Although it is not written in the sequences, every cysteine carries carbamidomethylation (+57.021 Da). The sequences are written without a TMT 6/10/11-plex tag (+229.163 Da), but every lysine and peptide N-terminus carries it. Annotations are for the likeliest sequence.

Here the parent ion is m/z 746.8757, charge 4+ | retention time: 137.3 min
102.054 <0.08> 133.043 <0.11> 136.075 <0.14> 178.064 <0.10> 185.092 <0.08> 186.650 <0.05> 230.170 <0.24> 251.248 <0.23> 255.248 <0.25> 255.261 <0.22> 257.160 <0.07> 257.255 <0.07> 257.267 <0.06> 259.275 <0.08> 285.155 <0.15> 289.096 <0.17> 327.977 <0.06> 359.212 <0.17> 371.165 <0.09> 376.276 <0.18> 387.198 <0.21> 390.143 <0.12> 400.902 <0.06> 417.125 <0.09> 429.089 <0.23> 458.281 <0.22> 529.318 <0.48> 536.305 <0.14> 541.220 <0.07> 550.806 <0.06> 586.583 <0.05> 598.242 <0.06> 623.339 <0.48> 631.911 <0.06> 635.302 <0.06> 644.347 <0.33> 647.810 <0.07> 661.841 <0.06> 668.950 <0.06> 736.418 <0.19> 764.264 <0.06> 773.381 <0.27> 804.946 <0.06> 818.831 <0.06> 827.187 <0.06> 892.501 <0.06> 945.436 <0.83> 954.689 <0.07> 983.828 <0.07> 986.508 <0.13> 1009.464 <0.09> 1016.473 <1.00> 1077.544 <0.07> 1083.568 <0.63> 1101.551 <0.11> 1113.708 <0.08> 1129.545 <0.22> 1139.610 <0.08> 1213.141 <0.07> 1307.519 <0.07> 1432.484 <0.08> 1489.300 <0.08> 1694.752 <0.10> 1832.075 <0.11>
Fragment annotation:
376.276  y1
536.305  y2
623.339  y3
736.418  y4
986.508  y6
1083.568  y7
359.212  b1
458.281  b2
529.318  b3
644.347  b4
773.381  b5
945.436  b7
1016.473  b8
185.092  internal PS
285.155  internal VAGG
289.096  internal CQ
390.143  internal CQT
417.125  internal N[+0.9840]EGD
102.054  Imm-E
133.043  Imm-C(cam)
136.075  Imm-Y
230.170  tag ion
Call: EVAN[+0.9840]EGDALVAGGVCQTPSYLSCK
Confidence in the match: 99%
Modifications: deamidation on N4; Explained intensity: 61%; Neutral mass: 2983.474 Da; Order not fixed by the main ion series: G6-D7, L9-T17, S19-Y20

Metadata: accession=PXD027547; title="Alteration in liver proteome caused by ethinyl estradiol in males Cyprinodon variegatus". The biological source of the sample is Cyprinodon variegatus. Experimental condition: run type: fraction series; material: liver; sex: male; TMT mix: 5 ethinyl estradiol 100 ng/L pools and 5 solvent control (DMSO) pools; time: 7 days exposure. Digestion: trypsin. Spectrometer: LTQ Orbitrap Elite.